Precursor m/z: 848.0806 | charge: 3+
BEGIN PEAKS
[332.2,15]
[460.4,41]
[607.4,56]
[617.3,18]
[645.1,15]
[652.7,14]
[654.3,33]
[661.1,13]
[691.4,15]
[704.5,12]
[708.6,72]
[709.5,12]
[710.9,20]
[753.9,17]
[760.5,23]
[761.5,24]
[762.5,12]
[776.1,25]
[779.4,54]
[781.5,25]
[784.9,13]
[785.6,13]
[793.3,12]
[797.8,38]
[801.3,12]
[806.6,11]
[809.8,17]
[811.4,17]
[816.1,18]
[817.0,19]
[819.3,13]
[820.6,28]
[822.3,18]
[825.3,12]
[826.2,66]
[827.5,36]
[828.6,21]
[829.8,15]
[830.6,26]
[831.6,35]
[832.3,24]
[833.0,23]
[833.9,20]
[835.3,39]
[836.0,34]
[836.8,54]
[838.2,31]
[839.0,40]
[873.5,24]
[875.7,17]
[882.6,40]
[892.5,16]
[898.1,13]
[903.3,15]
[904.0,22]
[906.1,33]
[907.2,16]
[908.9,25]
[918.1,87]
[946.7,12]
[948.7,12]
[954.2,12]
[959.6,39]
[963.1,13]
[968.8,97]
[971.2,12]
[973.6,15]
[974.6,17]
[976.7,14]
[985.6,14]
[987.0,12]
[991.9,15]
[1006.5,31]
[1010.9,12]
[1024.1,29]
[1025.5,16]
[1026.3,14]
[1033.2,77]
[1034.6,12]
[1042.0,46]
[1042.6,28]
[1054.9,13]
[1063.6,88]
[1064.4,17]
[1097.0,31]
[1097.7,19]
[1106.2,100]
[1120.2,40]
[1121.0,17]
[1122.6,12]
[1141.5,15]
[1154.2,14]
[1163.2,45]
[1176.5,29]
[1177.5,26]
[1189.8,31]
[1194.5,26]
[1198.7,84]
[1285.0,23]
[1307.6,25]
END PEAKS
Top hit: DYLREDTDSVIIDDLATFQNAK, 99%
PTMs: none | Elemental formula: C110H172N28O41 | Mass error: -1.4 ppm | Share of listed intensity explained: 38% | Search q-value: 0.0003 | Order taken from the database: D1-V10
Fragment matches:
b19++: 1106.2
b17++: 968.8
b16++: 918.1
b21++: 1198.7
y6: 708.6
b14++: 826.2
y5: 607.4
y7: 779.4
b18++: 1042.0
b20++: 1163.2
y4: 460.4
b15++: 882.6
b11++: 654.3
b10-H2O: 1176.5
b10: 1194.5
b10-H2O 13C: 1177.5
b11: 1307.6
y7-H2O: 761.5
b12++: 710.9
y8: 892.5
y3: 332.2
y6-NH3: 691.4
y6 13C: 709.5
y7-H2O 13C: 762.5
y10: 1122.6

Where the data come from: The study's record names Bathymodiolus thermophilus and Bathymodiolus azoricus. Recorded for this sample: material: gill tissue. The enzyme used for digestion was trypsin. Fragments were measured at unit resolution, so match them within 0.5 m/z.